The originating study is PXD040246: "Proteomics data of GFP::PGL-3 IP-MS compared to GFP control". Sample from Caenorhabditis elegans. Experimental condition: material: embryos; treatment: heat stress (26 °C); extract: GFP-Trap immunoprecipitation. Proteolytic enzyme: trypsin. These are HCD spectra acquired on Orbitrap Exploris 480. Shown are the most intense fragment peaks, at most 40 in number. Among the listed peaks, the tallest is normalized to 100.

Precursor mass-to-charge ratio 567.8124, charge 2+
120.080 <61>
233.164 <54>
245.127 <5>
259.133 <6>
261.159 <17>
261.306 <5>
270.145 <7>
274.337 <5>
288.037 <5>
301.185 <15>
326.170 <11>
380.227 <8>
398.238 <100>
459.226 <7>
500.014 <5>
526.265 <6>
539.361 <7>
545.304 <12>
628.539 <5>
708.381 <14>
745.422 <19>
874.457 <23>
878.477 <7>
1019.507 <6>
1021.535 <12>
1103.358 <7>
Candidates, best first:
1. LFESLFPPGK, probability 99%
Elemental formula: C56H83N11O14
Theoretical neutral mass: 1133.6121 Da
Mass error: -1.6 ppm
Backbone bonds with an ion: 6 of 9
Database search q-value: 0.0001
Residues the ladder does not order: S4-L5, P8-K10
Peak annotations:
| m/z | ion |
|---|---|
| 120.080 | F immonium |
| 233.164 | a2 |
| 245.127 | internal-FP |
| 261.159 | b2 |
| 301.185 | y3 |
| 380.227 | y4-18 |
| 398.238 | y4 |
| 459.226 | b4-18 |
| 545.304 | y5 |
| 745.422 | y7 |
| 874.457 | y8 |
| 1021.535 | y9 |